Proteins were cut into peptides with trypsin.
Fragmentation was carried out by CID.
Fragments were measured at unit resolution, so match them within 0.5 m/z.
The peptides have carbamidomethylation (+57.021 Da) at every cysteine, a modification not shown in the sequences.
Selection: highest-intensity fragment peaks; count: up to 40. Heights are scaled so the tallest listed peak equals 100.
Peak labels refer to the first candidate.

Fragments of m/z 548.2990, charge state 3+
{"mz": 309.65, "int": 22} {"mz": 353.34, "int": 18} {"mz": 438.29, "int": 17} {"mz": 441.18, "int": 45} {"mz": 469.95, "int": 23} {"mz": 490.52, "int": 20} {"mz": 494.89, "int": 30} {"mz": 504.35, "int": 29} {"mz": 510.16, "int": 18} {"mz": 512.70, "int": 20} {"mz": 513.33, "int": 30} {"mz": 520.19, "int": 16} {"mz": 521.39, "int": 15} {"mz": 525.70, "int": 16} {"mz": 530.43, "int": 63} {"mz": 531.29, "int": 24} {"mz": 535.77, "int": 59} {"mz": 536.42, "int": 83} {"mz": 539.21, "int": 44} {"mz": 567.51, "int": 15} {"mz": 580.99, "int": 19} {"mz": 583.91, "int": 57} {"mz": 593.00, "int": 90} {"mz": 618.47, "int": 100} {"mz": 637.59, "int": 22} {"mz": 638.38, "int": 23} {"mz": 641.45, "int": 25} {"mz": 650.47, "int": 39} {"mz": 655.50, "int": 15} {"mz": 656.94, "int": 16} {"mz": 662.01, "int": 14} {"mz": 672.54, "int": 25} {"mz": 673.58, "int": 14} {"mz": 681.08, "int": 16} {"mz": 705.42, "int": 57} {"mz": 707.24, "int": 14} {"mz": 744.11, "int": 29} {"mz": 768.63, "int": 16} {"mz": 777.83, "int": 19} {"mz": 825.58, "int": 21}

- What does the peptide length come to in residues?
  It has 15 residues.

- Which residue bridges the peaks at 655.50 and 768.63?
  Spacing 113.13 -> leucine or isoleucine (L/I), residue mass 113.08.

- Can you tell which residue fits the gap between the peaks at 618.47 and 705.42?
  Difference 86.95, in line with serine (S) (residue mass 87.03).

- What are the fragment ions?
  353.34  y6++
438.29  y8++
469.95  b9++
494.89  y9++
504.35  y4-NH3 or b10-H2O++
513.33  b10++
593.00  y11++
618.47  y5
650.47  y12++
655.50  b6
705.42  y6
707.24  y13++
768.63  b7
825.58  b8

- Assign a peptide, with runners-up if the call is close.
  ETIDPVIGLSPFQAR
Assignment confidence: very high, 99%

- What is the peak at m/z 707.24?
  The peak at m/z 707.24 belongs to y13++, i.e. the last 13 residues (IDPVIGLSPFQAR), charge 2+.

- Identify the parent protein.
  Succinate--CoA ligase [ADP-forming] subunit beta (sucC, A6QGE5), residues 147 to 161.